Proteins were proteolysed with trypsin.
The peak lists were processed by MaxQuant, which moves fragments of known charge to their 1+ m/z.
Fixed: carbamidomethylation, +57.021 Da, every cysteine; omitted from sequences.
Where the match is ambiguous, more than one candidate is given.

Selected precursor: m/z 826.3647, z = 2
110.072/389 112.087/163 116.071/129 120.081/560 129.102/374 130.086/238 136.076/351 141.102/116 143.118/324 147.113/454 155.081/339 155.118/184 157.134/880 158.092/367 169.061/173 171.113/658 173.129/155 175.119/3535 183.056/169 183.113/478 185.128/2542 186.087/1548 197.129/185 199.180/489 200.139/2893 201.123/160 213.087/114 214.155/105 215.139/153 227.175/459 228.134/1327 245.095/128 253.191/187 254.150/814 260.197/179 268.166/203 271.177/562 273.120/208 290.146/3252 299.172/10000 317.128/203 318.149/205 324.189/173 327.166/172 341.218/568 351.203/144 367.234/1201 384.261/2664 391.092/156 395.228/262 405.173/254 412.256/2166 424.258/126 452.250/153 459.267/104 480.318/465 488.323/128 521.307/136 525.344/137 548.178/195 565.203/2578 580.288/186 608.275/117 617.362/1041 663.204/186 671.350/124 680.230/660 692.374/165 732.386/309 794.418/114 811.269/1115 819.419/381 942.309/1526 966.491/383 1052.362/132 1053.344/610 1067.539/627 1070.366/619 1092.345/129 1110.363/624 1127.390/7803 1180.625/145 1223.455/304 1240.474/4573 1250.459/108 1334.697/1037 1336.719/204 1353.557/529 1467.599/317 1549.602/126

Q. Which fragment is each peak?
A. 175.119 y1 +R | 290.146 y2 +D | 405.173 y3 +D | 565.203 y4 +C | 680.230 y5 +D | 811.269 y6 +M | 942.309 y7 +M | 1070.366 y8 +Q | 1127.390 y9 +G | 1240.474 y10 +I | 1353.557 y11 +I | 1467.599 y12 +N | 185.128 b2 +IA | 299.172 b3 +N | 412.256 b4 +I | 525.344 b5 +I | 158.092 y1-NH3 | 273.120 y2-NH3 | 548.178 y4-NH3 | 663.204 y5-NH3 | 1052.362 y8-H2O | 1053.344 y8-NH3 | 1110.363 y9-NH3 | 1223.455 y10-NH3 | 395.228 b4-NH3 | 157.134 a2 | 271.177 a3 | 384.261 a4 | 143.118 int. IG-CO | 171.113 int. IG | 186.087 int. AN | 199.180 int. II-CO | 200.139 int. NI-CO | 227.175 int. II | 228.134 int. NI | 317.128 int. GQM | 341.218 int. NII | 391.092 int. DCD | 112.087 imm R-NH3

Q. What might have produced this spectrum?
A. {"IANIIGQMMDCDDR": 0.99}

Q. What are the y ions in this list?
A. y1, y2, y3, y4, y5, y6, y7, y8, y9, y10, y11 and y12.

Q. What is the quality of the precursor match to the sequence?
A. theoretical_mz=826.3655; error=-0.9 ppm.